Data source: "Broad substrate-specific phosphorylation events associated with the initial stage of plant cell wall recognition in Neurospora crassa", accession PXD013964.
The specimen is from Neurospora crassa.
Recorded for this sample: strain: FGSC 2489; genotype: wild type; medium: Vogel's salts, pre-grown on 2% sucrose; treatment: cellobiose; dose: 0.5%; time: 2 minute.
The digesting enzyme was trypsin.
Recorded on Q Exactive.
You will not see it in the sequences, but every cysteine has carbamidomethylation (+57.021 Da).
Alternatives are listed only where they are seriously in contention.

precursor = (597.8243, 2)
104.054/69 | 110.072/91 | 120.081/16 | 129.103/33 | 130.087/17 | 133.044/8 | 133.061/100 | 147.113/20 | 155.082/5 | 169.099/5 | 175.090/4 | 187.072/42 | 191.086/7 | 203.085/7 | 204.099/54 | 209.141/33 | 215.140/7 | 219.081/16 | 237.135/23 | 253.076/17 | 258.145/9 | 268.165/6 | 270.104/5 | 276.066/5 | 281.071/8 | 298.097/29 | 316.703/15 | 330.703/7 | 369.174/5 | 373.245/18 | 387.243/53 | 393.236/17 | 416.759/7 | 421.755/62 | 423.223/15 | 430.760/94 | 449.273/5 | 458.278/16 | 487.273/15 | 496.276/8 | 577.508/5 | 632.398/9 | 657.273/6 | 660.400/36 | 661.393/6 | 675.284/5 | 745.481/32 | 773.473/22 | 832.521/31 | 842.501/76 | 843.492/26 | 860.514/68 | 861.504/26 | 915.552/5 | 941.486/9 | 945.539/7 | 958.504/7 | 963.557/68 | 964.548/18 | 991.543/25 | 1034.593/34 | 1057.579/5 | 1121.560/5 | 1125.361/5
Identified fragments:
mz,ion
133.061,y1
204.099,y2
958.504,y9
1057.579,y10
237.135,b2
393.236,b3
660.400,b6
330.703,b6++
773.473,b7
387.243,b7++
860.514,b8
430.760,b8++
991.543,b9
496.276,b9++
187.072,y2-NH3
941.486,y9-NH3
842.501,b8-H2O
843.492,b8-NH3
421.755,b8-H2O++
487.273,b9-H2O++
209.141,a2
632.398,a6
745.481,a7
832.521,a8
963.557,a9
155.082,PG internal
175.090,MA-CO internal
191.086,SM-CO internal
203.085,MA internal
219.081,SM internal
268.165,PGL internal
104.054,M immonium
110.072,H immonium
Best candidate: HVRPGLLSMAN
Estimated confidence: near certain
Close rivals: n/a
Calculated mass: 1193.6339 Da
Error: +0.1 ppm
Backbone bonds with an ion: 8 of 10
Source protein: Peptidyl-prolyl cis-trans isomerase, mitochondrial (csr-1, P10255)
Species: Neurospora crassa
Observed mass: 1193.634 Da
Specificity: one end was not made by the enzyme